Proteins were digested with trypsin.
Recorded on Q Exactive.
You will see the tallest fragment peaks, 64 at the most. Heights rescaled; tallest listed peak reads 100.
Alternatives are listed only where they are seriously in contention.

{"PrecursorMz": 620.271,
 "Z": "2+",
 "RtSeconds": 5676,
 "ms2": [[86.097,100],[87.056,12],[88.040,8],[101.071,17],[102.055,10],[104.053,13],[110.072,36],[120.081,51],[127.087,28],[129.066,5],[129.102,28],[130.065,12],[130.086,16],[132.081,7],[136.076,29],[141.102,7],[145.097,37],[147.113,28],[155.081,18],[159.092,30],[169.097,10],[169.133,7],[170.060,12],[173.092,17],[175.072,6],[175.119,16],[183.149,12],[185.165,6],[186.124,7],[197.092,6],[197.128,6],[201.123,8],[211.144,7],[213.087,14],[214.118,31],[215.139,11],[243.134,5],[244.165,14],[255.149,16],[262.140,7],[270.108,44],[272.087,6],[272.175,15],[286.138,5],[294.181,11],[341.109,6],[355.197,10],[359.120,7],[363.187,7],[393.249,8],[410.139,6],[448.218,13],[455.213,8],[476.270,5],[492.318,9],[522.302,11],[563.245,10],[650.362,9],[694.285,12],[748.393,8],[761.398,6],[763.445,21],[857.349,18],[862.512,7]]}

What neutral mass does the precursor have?
By the relation M = (m/z − 1.00728) × 2, M is 1238.527 Da.

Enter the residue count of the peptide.
10 residues.

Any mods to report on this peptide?
None.

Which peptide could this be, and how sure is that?
GPDLYMDWDK
ID confidence: 0.99
Next best: n/a

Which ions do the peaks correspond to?
* 86.097 = Imm-L/I
* 88.040 = Imm-D
* 104.053 = Imm-M
* 127.087 = a2
* 129.102 = y1-H2O
* 130.086 = y1-NH3
* 136.076 = Imm-Y
* 147.113 = y1
* 155.081 = b2
* 159.092 = Imm-W
* 262.140 = y2
* 270.108 = b3
* 410.139 = YMD internal
* 448.218 = y3
* 563.245 = y4
* 694.285 = y5
* 857.349 = y6

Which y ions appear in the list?
y1, y2, y3, y4, y5 and y6.

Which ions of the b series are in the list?
b2 and b3.